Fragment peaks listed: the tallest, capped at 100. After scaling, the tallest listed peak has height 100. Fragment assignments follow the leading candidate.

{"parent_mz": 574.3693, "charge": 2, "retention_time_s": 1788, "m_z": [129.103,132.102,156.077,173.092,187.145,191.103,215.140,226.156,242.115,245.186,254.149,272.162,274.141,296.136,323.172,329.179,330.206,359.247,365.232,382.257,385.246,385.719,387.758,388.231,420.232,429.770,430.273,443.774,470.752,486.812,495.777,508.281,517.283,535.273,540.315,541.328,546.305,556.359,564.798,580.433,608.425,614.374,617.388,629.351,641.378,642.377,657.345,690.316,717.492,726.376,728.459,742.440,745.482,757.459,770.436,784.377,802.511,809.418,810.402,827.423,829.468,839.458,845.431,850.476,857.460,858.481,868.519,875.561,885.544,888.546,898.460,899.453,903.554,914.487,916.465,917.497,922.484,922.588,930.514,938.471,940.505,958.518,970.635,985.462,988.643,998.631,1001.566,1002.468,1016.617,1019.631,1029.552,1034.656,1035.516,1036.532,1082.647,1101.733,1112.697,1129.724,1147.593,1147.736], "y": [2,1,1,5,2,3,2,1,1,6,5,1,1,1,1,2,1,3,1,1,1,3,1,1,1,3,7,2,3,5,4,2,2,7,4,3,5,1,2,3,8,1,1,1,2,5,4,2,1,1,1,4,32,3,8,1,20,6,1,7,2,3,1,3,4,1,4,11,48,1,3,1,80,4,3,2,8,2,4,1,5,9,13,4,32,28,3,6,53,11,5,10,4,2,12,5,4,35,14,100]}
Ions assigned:
1147.736 p
903.554 b8
885.544 b8-18
745.482 b6
998.631 b9-18
802.511 b7
1019.631 y9
875.561 a8
608.425 b5
245.186 y2
254.149 internal GTL-18
540.315 y5
580.433 a5
443.774 b8-17(2+)
922.588 y8
132.102 y1
385.246 y4-18
226.156 b2
717.492 a6
272.162 internal GTL
296.136 internal HGT
728.459 b6-17
617.388 internal PRLLH
365.232 b3-17
382.257 b3
ID: KPRLLHGTLI, firm, 99%
Modifications: none
Formula: C53H94N16O12
Monoisotopic mass: 1146.7237 Da
Mass error: +0.3 ppm
Matched intensity: 49%
Cleavages seen: 8 of 9
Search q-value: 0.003
Protein's organism: Homo sapiens
Observed mass: 1146.724 Da
Residues the ladder does not order: none

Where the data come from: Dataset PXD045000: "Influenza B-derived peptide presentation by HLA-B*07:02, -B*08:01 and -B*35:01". The sample is from Homo sapiens. Sample conditions: strain: C1R.B*07:02; material: B-lymphoblastoid cells; genotype: transfected with HLA-B*07:02; treatment: uninfected; extract: HLA class I peptides immunopurified with W6/32 antibody; fraction: pool 9. No protease was used to prepare these peptides. The experiment used Q Exactive as its mass spectrometer.